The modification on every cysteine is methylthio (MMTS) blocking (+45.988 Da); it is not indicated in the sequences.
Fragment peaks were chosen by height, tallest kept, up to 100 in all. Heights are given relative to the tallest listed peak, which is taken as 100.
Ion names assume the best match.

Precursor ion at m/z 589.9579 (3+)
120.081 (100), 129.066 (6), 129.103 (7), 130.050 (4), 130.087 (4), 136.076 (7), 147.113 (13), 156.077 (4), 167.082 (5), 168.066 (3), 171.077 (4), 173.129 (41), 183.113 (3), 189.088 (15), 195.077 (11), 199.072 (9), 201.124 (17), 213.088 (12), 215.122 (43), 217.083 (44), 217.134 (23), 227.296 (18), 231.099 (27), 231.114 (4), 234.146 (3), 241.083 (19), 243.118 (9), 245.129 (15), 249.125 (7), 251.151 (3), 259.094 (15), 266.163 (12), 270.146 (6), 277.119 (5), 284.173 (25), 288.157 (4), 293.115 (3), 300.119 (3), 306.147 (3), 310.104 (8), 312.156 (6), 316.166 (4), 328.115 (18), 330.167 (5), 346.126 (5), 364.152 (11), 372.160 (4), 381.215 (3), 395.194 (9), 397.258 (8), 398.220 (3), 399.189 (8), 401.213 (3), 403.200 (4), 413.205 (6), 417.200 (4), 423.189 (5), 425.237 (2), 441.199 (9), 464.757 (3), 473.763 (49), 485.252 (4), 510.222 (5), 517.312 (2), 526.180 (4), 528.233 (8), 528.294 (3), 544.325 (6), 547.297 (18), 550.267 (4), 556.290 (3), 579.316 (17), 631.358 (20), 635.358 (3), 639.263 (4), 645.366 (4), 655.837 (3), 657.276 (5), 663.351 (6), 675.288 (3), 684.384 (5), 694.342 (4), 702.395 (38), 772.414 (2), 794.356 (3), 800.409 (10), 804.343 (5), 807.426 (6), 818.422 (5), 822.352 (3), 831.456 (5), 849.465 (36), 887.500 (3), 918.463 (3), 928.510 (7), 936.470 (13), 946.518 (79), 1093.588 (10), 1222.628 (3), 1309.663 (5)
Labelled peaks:
  120.08 immonium F
  946.52 y8
  473.76 y8++
  217.08 ES internal
  173.13 SL-CO internal
  702.40 y6
  849.47 y7
  231.10 a2
  284.17 y2
  217.13 FP-CO internal
  631.36 y5
  241.08 b2-H2O
  328.12 b3-H2O
  547.30 y9++
  201.12 SL internal
  245.13 FP internal
  259.09 b2
  189.09 ES-CO internal
  147.11 y1
  266.16 y2-H2O
  364.15 SEF internal
  1093.59 y9
  199.07 ES-H2O internal
  441.20 b4-H2O
  397.26 y3
  528.23 b5-H2O
  928.51 y8-H2O
  129.10 y1-H2O
  249.13 EF-CO internal
  544.33 y4
  312.16 ESL-H2O internal
  270.15 SLS-H2O internal
  663.35 PFASFL internal
  657.28 b6-H2O
  277.12 EF internal
  1309.66 y11
  330.17 ESL internal
  684.38 y6-H2O
  831.46 y7-H2O
  804.34 b7-H2O
  346.13 b3
  417.20 ESLS internal
  316.17 PFA internal
  550.27 PFASF internal
  130.09 y1-NH3
  485.25 SFLH internal
  403.20 PFAS internal
  288.16 SLS internal
  251.15 LH internal
  464.76 y8-H2O++
  675.29 b6
  183.11 SL-H2O internal
  1222.63 y10
  398.22 FLH internal
  794.36 a7
  306.15 FAS internal
  822.35 b7
  425.24 y7++
Putative peptide: EESLSEFPFASFLHK - 99%
Modified residues: none
Precursor mass error: +0.2 ppm
Matched intensity: 75%
Residues whose order the peaks leave open: none

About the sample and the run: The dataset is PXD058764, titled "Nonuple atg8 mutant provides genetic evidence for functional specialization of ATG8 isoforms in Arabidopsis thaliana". The sample analysed here came from Arabidopsis thaliana. For digestion, trypsin was used. Which instrument and fragmentation? Orbitrap Exploris 480 and HCD.